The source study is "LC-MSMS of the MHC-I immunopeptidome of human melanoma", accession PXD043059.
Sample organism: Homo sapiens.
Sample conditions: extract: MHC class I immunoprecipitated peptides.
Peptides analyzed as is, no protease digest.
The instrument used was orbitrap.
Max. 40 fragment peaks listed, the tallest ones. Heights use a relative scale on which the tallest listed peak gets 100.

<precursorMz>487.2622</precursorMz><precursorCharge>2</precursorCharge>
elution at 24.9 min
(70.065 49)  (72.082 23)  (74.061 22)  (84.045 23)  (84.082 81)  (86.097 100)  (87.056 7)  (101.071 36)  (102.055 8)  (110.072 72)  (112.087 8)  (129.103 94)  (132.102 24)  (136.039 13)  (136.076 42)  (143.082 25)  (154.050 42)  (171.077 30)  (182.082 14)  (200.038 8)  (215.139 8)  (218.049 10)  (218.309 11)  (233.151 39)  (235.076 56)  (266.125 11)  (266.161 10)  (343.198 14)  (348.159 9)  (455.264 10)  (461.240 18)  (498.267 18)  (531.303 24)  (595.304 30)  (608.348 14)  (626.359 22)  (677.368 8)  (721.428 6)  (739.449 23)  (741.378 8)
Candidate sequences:
* SM(+15.99)LKHQTL (confidence 99%)
Formula: C41H72N12O13S
Calculated monoisotopic mass: 972.5063 Da
Precursor error: +3.7 ppm
Protein: Large ribosomal subunit protein uL4m (MRPL4, Q9BYD3)
Precursor neutral mass: 972.510 Da
Order not shown by the fragments: S1-M2, H5-Q6
Explained peaks:
(70.065 49) [?]  (72.082 23) [?]  (74.061 22) [immonium T]  (84.045 23) [immonium Q-NH3]  (84.082 81) [immonium K-NH3]  (86.097 100) [immonium L/I]  (87.056 7) [?]  (101.071 36) [immonium Q]  (102.055 8) [?]  (110.072 72) [immonium H]  (112.087 8) [?]  (129.103 94) [?]  (132.102 24) [y1]  (136.039 13) [?]  (136.076 42) [?]  (143.082 25) [?]  (154.050 42) [?]  (171.077 30) [b2-CH4SO]  (182.082 14) [?]  (200.038 8) [?]  (215.139 8) [y2-H2O]  (218.049 10) [?]  (218.309 11) [?]  (233.151 39) [y2]  (235.076 56) [b2]  (266.125 11) [HQ internal]  (266.161 10) [KH internal]  (343.198 14) [y3-H2O]  (348.159 9) [b3]  (455.264 10) [precursor-CH4SO++]  (461.240 18) [?]  (498.267 18) [y4]  (531.303 24) [?]  (595.304 30) [b5-H2O]  (608.348 14) [y5-H2O]  (626.359 22) [y5]  (677.368 8) [?]  (721.428 6) [?]  (739.449 23) [y6]  (741.378 8) [b6]